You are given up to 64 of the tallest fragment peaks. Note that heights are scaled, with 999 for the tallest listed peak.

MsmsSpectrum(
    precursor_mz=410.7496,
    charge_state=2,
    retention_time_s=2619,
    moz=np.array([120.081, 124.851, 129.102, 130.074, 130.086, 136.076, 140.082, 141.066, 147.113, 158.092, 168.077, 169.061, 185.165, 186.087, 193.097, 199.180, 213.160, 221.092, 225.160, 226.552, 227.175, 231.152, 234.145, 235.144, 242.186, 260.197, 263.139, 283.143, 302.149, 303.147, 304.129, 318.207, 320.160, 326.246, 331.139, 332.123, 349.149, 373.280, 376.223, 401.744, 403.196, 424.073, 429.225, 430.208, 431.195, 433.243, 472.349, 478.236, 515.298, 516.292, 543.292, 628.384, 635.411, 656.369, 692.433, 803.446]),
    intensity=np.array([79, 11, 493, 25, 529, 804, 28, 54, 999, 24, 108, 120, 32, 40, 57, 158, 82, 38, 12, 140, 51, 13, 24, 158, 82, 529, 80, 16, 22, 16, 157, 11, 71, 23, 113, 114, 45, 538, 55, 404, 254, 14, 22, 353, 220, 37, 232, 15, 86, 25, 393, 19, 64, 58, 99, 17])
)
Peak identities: y1 +K 147.113; y2 +L 260.197; y3 +L 373.280; y4 +V 472.349; y5 +Y 635.411; y5++ 318.207; y6 +G 692.433; b2 +QG 186.087; b3 +Y 349.149; y1-H2O 129.102; y1-NH3 130.086; y2-H2O 242.186; b2-H2O 168.077; b2-NH3 169.061; b3-H2O 331.139; b3-NH3 332.123; b4-H2O 430.208; b4-NH3 431.195; b5-H2O 543.292; b6-H2O 656.369; a2 158.092; parent-H2O++ 401.744; int VL-CO 185.165; int GY-CO 193.097; int LL-CO 199.180; int VL 213.160; int GY 221.092; int LL 227.175; int YV-CO 235.144; int YV 263.139; int GYV 320.160; int VLL 326.246; int YVL 376.223; int GYVL 433.243; imm(Y) 136.076
Candidates, best first:
  QGYVLLK - 99%
Modifications: none
Error: -1.0 ppm
Share of listed intensity explained: 87%
Protein match: EDD domain protein, DegV family (Ferpe_0892, H9UBW1)
Protein positions: 121-127
Organism: Fervidobacterium pennivorans
Neutral mass: 819.485 Da

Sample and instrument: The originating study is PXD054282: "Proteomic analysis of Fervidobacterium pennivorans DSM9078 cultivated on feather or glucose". organism=Fervidobacterium pennivorans DSM 9078. Digestion was done with trypsin. The measurements were made on Orbitrap Exploris 480.